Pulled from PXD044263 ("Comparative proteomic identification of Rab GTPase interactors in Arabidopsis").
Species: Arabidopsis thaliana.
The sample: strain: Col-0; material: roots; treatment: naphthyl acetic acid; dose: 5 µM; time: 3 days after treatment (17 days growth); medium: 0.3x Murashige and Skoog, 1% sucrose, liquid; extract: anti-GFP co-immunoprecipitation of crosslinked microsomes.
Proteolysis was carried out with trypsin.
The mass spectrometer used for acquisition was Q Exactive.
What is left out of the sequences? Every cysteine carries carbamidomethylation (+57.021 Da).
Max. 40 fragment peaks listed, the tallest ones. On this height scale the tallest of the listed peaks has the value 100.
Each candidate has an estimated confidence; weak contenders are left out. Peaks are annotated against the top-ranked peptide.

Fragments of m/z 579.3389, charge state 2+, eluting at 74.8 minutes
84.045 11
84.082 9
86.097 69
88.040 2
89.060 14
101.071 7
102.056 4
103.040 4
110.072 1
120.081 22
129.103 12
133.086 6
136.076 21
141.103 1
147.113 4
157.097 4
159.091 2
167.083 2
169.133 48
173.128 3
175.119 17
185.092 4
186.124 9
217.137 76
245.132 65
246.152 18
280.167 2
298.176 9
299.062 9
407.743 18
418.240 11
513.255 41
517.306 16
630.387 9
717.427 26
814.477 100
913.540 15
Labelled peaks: 175.119 y1 +R | 246.152 y2 +A | 418.240 y4 +TA | 517.306 y5 +V | 630.387 y6 +L | 717.427 y7 +S | 814.477 y8 +P | 407.743 y8^2 | 913.540 y9 +V | 245.132 b2 +LM | 217.137 a2 | 157.097 int PS-CO | 167.083 int PS-H2O | 185.092 int PS | 280.167 int PSL-H2O | 298.176 int PSL | 86.097 imm(L/I)
Call: LMVPSLVTAAR - 0.99
Mods: none
Calculated mass: 1156.6638 Da
Precursor error: -0.5 ppm
Cleavages seen: 8 of 10
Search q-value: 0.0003
Observed mass: 1156.663 Da